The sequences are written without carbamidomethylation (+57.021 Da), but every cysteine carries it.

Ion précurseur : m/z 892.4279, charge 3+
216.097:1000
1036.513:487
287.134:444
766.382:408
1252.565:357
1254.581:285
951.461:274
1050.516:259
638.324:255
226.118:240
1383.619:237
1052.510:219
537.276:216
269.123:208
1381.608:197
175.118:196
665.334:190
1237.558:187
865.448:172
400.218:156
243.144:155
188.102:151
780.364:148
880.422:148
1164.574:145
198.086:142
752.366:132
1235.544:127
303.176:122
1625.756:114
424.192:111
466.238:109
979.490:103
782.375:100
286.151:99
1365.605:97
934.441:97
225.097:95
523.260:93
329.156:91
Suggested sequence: NTALQHSQAVNKEW[+31.9898]GNVQTAYQR
Conf.: 0.90
Mods: dioxidation on W14 | Elemental formula: C113H175N37O39 | Matched intensity: 78% | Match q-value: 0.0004 | Source protein: LemA family protein (Fjoh_1891, A5FIP6) | Protein positions: 27-49 | Neutral mass: 2674.262 Da | Residues whose order the peaks leave open: N1-T2, Q5-H6
Peak labels: 175.12 = y1; 303.18 = y2; 466.24 = y3; 537.28 = y4; 638.32 = y5; 766.38 = y6; 865.45 = y7; 979.49 = y8; 1036.51 = y9; 1254.58 = y10; 1383.62 = y11; 1625.76 = y13; 216.10 = b2; 287.13 = b3; 400.22 = b4; 665.33 = b6; 752.37 = b7; 880.42 = b8; 951.46 = b9; 1164.57 = b11; 286.15 = y2-NH3; 1237.56 = y10-NH3; 1365.61 = y11-H2O; 198.09 = b2-H2O; 269.12 = b3-H2O; 934.44 = b9-NH3; 188.10 = a2; 225.10 = internal HS; 243.14 = internal NK; 424.19 = internal HSQA

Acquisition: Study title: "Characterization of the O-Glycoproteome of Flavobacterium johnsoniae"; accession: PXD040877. The sample was prepared from Flavobacterium johnsoniae UW101. Recorded for this sample: strain: UW101; material: soluble fraction; extract: SDS-PAGE gel bands, trypsin digest. Digest: trypsin. Acquisition instrument: Orbitrap Fusion Lumos.